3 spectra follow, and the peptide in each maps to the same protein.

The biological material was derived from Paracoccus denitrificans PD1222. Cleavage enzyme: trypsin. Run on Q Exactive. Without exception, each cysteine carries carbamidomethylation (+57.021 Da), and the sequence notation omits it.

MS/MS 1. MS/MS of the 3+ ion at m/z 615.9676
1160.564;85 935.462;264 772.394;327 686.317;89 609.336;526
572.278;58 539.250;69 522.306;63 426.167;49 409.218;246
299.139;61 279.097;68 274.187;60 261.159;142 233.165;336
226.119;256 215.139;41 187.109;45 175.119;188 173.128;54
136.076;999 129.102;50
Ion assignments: 175.119 -> y1, 409.218 -> y3, 522.306 -> y4, 609.336 -> y5, 772.394 -> y6, 935.462 -> y7, 1160.564 -> y9, 261.159 -> b2, 539.250 -> b4, 686.317 -> b5, 572.278 -> y9-NH3²⁺, 233.165 -> a2, 226.119 -> PQ internal, 279.097 -> YD internal, 426.167 -> FYD internal, 136.076 -> imm. Y
Possible identities:
- LFYDFPQYYSIFSR | 0.99

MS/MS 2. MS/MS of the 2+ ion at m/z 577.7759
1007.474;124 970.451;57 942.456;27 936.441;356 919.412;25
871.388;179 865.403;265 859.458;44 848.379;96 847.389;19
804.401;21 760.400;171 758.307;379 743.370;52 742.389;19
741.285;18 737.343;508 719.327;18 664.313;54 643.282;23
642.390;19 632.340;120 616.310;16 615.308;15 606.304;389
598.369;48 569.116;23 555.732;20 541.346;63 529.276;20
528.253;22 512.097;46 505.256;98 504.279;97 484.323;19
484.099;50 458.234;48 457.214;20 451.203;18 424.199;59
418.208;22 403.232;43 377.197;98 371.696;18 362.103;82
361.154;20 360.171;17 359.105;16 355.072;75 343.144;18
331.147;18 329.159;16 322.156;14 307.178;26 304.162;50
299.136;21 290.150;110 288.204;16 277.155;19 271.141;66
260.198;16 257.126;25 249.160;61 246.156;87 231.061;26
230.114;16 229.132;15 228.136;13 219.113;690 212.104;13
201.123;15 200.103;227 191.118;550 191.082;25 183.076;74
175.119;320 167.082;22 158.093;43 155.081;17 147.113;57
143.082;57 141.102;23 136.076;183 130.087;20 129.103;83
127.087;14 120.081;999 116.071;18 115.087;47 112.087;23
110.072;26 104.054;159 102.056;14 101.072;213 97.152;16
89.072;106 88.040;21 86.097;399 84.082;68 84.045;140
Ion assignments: 175.119 -> y1, 246.156 -> y2, 377.197 -> y3, 505.256 -> y4, 606.304 -> y5, 737.343 -> y6, 865.403 -> y7, 936.441 -> y8, 1007.474 -> y9, 219.113 -> b2, 290.150 -> b3, 418.208 -> b4, 158.093 -> y1-NH3, 229.132 -> y2-NH3, 360.171 -> y3-NH3, 719.327 -> y6-H2O, 847.389 -> y7-H2O, 848.379 -> y7-NH3, 424.199 -> y7-H2O²⁺, 919.412 -> y8-NH3, 191.118 -> a2, 115.087 -> AA-CO internal, 143.082 -> AA internal, 200.103 -> AQ internal, 212.104 -> TQ-H2O internal, 230.114 -> TQ internal, 271.141 -> AAQ internal, 331.147 -> AQM internal, 343.144 -> QMT-H2O internal, 361.154 -> QMT internal, 84.045 -> imm. Q-NH3, 101.072 -> imm. Q, 104.054 -> imm. M, 112.087 -> imm. R-NH3, 120.081 -> imm. F
Possible identities:
- FAAQMTQMAR | 0.99

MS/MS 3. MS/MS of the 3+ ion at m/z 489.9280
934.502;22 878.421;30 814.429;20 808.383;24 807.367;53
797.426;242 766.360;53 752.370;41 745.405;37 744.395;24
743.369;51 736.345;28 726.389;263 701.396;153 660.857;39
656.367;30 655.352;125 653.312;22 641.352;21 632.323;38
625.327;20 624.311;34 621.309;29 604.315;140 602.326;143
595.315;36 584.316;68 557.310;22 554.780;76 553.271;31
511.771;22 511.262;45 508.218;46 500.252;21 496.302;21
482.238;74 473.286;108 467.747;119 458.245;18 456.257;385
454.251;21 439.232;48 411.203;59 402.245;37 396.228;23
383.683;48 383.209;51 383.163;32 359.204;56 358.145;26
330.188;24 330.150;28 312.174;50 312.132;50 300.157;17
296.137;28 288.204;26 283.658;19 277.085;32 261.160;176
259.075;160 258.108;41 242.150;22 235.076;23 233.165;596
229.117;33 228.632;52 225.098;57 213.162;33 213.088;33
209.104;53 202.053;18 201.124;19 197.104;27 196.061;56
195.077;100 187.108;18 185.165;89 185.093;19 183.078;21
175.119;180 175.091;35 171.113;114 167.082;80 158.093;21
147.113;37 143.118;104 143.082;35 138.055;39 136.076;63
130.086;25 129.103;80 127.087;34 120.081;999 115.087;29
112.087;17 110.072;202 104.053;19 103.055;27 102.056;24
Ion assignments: 175.119 -> y1, 359.204 -> y3, 456.257 -> y4, 228.632 -> y4²⁺, 584.316 -> y5, 655.352 -> y6, 726.389 -> y7, 797.426 -> y8, 467.747 -> y9²⁺, 511.262 -> y10²⁺, 554.780 -> y11²⁺, 604.315 -> y12²⁺, 660.857 -> y13²⁺, 261.160 -> b2, 158.093 -> y1-NH3, 439.232 -> y4-NH3, 283.658 -> y5-H2O²⁺, 233.165 -> a2, 115.087 -> AA-CO internal, 143.082 -> AA internal, 167.082 -> PS-H2O internal, 185.093 -> PS internal, 185.165 -> LV-CO internal, 187.108 -> VS internal, 197.104 -> SH-CO internal, 209.104 -> HA internal, 213.162 -> LV internal, 225.098 -> SH internal, 296.137 -> SHA internal, 312.132 -> SSH internal, 110.072 -> imm. H, 112.087 -> imm. R-NH3, 120.081 -> imm. F
Possible identities:
- FLVSSHAAAQPPSR | 0.99

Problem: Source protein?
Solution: Serine-type D-Ala-D-Ala carboxypeptidase (Pden_1757, A1B2W0).

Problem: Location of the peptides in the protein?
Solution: FLVSSHAAAQPPSR (92-105), FAAQMTQMAR (146-155), LFYDFPQYYSIFSR (189-202).

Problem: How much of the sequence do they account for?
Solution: covered=38; length=568 residues; coverage=7%